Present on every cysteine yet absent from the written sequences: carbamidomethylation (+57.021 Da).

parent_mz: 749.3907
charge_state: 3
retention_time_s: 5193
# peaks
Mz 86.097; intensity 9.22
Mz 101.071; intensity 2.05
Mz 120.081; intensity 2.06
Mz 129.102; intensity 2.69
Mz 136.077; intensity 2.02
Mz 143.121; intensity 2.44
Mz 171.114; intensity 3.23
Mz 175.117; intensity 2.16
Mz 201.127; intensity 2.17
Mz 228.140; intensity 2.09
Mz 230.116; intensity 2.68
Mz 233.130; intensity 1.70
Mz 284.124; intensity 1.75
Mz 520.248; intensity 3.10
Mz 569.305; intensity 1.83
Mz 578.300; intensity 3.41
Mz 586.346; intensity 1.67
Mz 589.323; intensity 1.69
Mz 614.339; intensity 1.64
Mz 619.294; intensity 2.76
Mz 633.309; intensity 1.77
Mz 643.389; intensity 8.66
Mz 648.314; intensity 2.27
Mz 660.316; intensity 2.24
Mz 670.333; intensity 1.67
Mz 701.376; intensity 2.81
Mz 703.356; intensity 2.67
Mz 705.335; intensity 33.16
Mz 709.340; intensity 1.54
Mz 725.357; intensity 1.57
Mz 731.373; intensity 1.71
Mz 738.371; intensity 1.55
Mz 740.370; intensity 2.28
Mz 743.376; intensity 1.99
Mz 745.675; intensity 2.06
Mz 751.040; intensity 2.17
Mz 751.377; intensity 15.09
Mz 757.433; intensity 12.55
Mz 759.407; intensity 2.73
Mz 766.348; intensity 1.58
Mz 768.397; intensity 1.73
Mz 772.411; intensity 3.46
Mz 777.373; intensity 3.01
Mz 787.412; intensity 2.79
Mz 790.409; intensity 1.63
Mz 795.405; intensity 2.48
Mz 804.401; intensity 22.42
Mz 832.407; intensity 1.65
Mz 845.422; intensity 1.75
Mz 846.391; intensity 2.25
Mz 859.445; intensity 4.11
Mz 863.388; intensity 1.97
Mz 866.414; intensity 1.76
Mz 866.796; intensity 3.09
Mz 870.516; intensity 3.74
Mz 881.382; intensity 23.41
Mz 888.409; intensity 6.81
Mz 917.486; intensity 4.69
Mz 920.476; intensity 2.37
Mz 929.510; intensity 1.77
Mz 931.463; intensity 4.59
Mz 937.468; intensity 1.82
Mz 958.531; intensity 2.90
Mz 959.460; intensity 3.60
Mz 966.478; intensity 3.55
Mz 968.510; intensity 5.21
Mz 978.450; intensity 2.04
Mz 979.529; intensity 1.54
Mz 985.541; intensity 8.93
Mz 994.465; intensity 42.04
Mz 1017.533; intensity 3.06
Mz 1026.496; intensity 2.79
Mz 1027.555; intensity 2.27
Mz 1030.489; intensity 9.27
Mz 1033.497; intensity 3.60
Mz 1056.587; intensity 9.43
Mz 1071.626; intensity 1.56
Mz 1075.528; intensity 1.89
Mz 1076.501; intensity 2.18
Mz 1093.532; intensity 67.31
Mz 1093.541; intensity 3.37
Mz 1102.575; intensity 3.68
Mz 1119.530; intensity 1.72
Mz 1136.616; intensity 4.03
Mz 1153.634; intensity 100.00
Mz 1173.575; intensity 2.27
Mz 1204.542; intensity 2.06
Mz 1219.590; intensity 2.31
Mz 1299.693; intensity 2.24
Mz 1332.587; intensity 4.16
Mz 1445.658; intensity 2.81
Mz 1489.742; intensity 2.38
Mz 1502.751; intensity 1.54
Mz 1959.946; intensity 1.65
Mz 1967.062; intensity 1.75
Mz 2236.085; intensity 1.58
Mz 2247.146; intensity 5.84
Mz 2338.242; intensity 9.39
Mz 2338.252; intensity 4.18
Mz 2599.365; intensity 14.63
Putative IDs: {"KNFNDFDIVPADLNGQAVLR": "99%"}
Theoretical neutral mass: 2245.1491 Da | Mass error: +0.5 ppm | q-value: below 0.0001 | Protein: Protein translocase subunit SecD (secD, C3K1N2) | Residues: 198-217 | Observed mass: 2245.150 Da | Order not shown by the fragments: K1-D5, G15-L19
Ions assigned:
86.097  Imm-L/I
101.071  Imm-Q
120.081  Imm-F
171.114  int(AV)
175.117  y1
284.124  int(PAD)
619.294  b5
643.389  y6
743.376  prec-H2O+++
757.433  y7
766.348  b6
870.516  y8
881.382  b7
920.476  y17-NH3++
968.510  y9-NH3
985.541  y9
994.465  b8
1056.587  y10
1075.528  b9-H2O
1076.501  b9-NH3
1093.532  b9
1136.616  y11-NH3
1153.634  y11
1173.575  b10-NH3
1489.742  b13

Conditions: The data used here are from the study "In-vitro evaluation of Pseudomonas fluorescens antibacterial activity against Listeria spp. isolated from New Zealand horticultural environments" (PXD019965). The biological source of the sample is Pseudomonas fluorescens. Proteolytic enzyme: trypsin. Instrument: TripleTOF 6600.